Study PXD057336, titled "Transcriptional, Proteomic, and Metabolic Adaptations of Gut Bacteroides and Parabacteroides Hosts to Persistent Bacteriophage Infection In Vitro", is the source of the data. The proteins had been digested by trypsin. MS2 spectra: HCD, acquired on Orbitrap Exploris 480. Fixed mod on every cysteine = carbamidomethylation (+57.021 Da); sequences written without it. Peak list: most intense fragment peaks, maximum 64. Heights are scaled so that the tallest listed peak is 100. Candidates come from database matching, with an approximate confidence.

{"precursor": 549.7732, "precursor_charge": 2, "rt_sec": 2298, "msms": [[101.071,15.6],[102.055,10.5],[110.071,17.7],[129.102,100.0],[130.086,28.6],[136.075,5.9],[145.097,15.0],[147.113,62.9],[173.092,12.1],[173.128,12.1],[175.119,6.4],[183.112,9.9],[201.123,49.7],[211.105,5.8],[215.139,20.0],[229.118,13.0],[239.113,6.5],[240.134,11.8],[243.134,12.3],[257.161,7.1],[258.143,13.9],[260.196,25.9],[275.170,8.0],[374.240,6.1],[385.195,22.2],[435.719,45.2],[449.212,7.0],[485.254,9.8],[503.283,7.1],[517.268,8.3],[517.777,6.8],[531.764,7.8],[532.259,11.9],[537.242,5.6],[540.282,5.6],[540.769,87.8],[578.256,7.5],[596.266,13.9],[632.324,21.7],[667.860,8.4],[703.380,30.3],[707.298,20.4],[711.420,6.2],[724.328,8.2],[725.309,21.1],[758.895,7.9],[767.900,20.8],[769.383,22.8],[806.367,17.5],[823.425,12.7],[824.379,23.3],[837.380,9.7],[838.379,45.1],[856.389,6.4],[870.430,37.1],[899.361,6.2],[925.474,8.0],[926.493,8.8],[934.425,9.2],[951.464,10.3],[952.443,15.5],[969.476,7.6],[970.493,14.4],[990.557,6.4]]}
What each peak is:
ion	m/z
y1-H2O	129.102
precursor-H2O++	540.769
y1	147.113
a2	201.123
y7++	435.719
y7	870.430
y1-NH3	130.086
b7	824.379
y6	769.383
y6++	385.195
y5	632.324
b6	725.309
b6-H2O	707.298
Imm-H	110.071
b7-H2O	806.367
Imm-Q	101.071
b8	952.443
y2-NH3	258.143
b5	596.266
b2	229.118
a1	102.055
y8++	485.254
b8-H2O	934.425
y2	275.170
b5-H2O	578.256
y2-H2O	257.161
y4	503.283
b4-H2O	449.212
int(TH)	239.113
y3	374.240
b2-H2O	211.105
Suggested sequence: EVTHEEVQK - very high, 99%
Mods: none
Theoretical neutral mass: 1097.5353 Da
Precursor error: -3.1 ppm
Explained intensity: 65%
Bonds covered: 8 of 8
Measured neutral mass: 1097.532 Da
Specificity: one end was not made by the enzyme